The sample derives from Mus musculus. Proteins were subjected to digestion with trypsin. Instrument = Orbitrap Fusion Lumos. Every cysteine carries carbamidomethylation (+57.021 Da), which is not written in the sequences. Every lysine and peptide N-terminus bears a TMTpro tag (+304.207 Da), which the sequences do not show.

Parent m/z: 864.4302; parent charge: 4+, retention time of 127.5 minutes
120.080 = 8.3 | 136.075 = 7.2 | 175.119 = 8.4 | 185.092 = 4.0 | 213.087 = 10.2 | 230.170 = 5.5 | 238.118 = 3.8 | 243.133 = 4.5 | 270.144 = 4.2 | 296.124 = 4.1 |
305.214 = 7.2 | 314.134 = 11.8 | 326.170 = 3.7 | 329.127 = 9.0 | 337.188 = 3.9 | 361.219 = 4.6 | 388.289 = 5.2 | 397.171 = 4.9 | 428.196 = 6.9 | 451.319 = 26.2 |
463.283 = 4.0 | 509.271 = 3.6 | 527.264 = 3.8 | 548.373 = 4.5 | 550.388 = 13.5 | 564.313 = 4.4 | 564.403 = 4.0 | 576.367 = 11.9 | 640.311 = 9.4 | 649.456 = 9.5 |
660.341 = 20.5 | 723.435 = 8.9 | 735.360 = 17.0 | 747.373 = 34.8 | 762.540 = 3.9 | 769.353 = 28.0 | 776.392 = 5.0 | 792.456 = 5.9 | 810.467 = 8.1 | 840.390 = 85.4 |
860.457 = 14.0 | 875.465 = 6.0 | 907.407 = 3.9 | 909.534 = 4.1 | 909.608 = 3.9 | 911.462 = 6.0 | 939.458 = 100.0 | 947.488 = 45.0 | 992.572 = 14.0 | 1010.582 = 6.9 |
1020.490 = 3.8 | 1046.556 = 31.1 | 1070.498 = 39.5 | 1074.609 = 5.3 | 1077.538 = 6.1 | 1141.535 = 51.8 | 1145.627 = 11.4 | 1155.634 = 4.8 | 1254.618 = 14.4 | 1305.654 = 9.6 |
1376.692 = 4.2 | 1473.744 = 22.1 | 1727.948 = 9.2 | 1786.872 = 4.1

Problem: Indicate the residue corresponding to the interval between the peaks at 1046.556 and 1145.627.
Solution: The distance between the peaks is 99.071, which fits the residue mass of valine (V), 99.068.

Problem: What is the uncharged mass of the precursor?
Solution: M = (m/z − 1.00728) × 4 = 3453.692 Da.

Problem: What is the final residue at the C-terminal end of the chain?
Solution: R (arginine).

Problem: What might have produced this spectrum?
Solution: M(ox)GMEAVMALLEATPDTPACVVSLSGNQSVR, probability 85% or MGM(ox)EAVMALLEATPDTPACVVSLSGNQSVR, probability 15%
These differ only in where the modification sits.

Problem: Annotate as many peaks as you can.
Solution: y1 175.12, PD-CO internal 185.09, PD internal 213.09, LE internal 243.13, ATP internal 270.14, TPD-H2O internal 296.12, tag ion 305.21, TPD internal 314.13, PAC internal 329.13, y3 361.22, PACV internal 428.20, b2 509.27, PACVV internal 527.26, y11-H2O^2+ 564.31, b3 640.31, y6 660.34, y7 747.37, b4 769.35, b5-CH4SO 776.39, b5 840.39, y8 860.46, b6-CH4SO 875.47, a6 911.46, b6 939.46, y9 947.49, y10 1046.56, b7 1070.50, b8-CH4SO 1077.54, b8 1141.54, y11 1145.63, b9 1254.62, y12 1305.65, y13 1376.69, y14 1473.74, y17 1786.87

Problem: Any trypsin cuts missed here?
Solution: No, none.